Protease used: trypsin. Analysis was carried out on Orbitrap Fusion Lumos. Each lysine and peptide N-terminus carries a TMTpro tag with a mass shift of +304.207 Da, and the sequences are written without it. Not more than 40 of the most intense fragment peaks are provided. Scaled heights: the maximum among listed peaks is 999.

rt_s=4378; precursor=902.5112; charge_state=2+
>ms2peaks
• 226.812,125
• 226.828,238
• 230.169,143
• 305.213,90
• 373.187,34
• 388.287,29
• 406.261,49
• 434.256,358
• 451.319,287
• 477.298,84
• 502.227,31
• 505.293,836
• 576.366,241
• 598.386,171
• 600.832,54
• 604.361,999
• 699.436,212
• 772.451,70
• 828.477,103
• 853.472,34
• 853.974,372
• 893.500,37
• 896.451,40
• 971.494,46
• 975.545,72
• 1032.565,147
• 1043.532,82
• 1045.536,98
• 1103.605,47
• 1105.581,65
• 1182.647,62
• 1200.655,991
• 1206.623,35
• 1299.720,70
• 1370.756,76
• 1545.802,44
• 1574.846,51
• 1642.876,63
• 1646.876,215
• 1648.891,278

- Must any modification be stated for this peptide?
  No.

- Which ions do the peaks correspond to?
  b3 = 604.36, y8 = 1200.66, b2 = 505.29, b1 = 434.26, y1 = 451.32, a3 = 576.37, y3 = 699.44, y2 = 598.39, y6 = 1032.57, y4 = 828.48, cleaved tag = 305.21, a2 = 477.30, y10 = 1370.76, y5 = 975.55, y9 = 1299.72, b5 = 772.45, b8 = 1105.58, y8-H2O = 1182.65, y8^2 = 600.83, a1 = 406.26, y7 = 1103.61, prec-H2O^2 = 893.50, b9 = 1206.62, int. PAGF = 373.19, int. PAGFE = 502.23

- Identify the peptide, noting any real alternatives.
  EAVPAGFETFK (near certain, 99%)